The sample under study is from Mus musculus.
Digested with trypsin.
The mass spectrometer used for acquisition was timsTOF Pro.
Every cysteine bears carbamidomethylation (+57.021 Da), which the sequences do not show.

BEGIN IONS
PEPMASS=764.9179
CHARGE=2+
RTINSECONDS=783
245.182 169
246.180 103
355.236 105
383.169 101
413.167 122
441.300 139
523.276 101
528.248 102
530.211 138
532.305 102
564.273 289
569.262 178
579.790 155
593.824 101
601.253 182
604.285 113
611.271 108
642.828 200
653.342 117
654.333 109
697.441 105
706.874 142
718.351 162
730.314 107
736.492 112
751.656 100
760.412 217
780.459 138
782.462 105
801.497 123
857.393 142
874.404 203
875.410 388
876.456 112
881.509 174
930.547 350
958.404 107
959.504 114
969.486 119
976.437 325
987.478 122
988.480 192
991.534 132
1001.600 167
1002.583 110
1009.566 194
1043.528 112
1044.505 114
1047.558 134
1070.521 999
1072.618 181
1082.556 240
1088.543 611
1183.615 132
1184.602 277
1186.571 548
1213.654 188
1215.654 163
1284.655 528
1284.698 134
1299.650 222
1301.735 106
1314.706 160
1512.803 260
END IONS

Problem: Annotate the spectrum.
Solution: 245.182 -> y2 | 441.300 -> y4 | 642.828 -> b12++ | 780.459 -> y7 | 881.509 -> y8 | 969.486 -> b9-H2O | 987.478 -> b9 | 1009.566 -> y9 | 1070.521 -> b10-H2O | 1088.543 -> b10 | 1213.654 -> y11 | 1284.655 -> b12 | 1314.706 -> y12

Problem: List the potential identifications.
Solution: TITGFQTHTTPVLL, 99%